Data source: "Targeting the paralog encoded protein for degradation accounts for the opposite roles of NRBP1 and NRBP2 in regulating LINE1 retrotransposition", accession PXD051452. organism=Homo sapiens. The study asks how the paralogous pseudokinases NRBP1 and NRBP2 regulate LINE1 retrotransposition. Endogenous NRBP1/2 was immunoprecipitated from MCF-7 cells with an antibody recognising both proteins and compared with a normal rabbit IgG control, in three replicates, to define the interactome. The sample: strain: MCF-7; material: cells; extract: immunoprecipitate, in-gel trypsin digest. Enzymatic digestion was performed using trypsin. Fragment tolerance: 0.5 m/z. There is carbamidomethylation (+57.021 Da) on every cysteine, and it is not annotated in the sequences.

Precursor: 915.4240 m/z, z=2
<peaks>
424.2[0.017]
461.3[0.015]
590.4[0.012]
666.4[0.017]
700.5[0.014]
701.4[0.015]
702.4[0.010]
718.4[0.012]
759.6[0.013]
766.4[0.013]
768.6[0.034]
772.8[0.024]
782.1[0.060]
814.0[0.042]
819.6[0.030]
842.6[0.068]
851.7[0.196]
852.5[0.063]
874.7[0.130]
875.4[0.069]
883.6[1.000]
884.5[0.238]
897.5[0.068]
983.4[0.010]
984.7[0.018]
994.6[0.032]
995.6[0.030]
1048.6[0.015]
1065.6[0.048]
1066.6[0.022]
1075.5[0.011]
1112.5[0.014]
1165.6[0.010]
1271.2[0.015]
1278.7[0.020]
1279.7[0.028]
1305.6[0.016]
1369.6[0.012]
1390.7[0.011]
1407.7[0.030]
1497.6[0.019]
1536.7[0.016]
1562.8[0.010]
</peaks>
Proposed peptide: M(ox)M(ox)KENVAFEQEKEGK
Probability correct: 90%
Modifications: oxidation on M1 and oxidation on M2 | Molecular formula: C76H124N20O28S2 | Calculated mass: 1828.8335 Da | Protein match: Serine beta-lactamase-like protein LACTB, mitochondrial (LACTB, P83111) | Position in protein: 241-255
Annotated peaks: 718.4 -> y(6) | 994.6 -> y(8) | 1065.6 -> y(9) | 1278.7 -> y(11) | 1407.7 -> y(12) | 768.6 -> y(13)^2 | 814.0 -> b(13)^2 | 819.6 -> b(7)-NH3 | 1066.6 -> y(9) isotope